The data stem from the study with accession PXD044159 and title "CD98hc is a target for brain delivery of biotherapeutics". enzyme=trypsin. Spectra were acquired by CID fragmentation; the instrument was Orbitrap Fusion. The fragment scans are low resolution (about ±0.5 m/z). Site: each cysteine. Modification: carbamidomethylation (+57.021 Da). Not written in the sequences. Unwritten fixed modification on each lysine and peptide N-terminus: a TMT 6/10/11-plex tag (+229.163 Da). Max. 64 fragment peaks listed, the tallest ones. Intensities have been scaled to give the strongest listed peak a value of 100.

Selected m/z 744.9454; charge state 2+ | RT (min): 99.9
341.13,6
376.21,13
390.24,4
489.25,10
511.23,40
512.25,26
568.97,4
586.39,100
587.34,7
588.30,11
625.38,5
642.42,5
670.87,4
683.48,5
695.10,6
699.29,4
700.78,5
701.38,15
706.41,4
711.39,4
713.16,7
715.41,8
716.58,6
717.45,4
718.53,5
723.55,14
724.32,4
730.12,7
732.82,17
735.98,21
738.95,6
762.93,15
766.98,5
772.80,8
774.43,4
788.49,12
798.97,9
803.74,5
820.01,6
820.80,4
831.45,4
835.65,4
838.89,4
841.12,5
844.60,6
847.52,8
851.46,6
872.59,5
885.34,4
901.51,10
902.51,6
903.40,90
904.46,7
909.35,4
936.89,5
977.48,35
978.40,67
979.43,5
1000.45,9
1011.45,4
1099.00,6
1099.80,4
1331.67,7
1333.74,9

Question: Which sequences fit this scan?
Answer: CVVLSDPLK
Posterior probability: 0.99
Next best: none found

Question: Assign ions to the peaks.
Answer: {"y1": 376.21, "b1": 390.24, "b2 or y2": 489.25, "y3": 586.39, "y3 13C": 587.34, "b3": 588.30, "y4 or b4": 701.38, "prec-18^2+": 735.98, "y5 or b5": 788.49, "b6-18": 885.34, "y6": 901.51, "y6 13C": 902.51, "b6": 903.40, "b6 13C": 904.46, "b7": 1000.45}

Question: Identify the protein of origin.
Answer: Trafficking protein particle complex subunit 10 (TRAPPC10, P48553), residues 162 to 170.

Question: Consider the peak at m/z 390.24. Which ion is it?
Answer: m/z 390.24: b1, the first residue (C), charge 1+.